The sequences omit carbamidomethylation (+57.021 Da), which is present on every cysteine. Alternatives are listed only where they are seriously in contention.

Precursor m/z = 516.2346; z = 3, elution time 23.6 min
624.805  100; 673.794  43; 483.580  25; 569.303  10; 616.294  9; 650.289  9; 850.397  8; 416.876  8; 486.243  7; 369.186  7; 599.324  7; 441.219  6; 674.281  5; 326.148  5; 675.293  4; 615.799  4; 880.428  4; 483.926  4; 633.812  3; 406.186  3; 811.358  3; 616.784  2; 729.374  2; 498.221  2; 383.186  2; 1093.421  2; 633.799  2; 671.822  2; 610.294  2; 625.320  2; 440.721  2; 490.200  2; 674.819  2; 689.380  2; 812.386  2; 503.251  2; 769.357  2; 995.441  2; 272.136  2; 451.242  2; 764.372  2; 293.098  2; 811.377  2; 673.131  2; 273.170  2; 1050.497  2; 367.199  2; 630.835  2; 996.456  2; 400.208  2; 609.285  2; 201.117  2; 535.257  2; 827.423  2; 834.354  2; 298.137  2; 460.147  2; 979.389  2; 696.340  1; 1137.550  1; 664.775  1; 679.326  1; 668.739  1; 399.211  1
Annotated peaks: y3 +HSR (399.211), y4 +S (486.243), y5 +L (599.324), y9 (1093.421), y11++ +PR (673.794), b5 (569.303), y6-H2O (696.340), y8-H3PO4 (880.428), y8-H3PO4++ (440.721), y9-H3PO4 (995.441), y9-H3PO4++ (498.221), y11-H3PO4++ (624.805), b8-H3PO4 (850.397), parent-H3PO4+++ (483.580), int RD (272.136), int PRD (369.186)
First choice: SIPRDPS(ph)DLSHSR (prob. 99%)
Mods: phosphorylation on S7
Elemental formula: C60H100N21O25P
Mass error: -7.6 ppm
Intensity explained: 64%
Protein match: Endonuclease/exonuclease/phosphatase family domain-containing protein 1 (EEPD1, Q7L9B9)
Protein positions: 10-22
Species: Homo sapiens

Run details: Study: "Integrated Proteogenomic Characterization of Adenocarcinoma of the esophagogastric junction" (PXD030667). Material from Homo sapiens was analysed. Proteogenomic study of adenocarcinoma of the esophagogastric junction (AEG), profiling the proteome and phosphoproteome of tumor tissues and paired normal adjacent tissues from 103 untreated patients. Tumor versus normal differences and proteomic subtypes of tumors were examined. Digestion was done with trypsin. Data were collected on autoflex.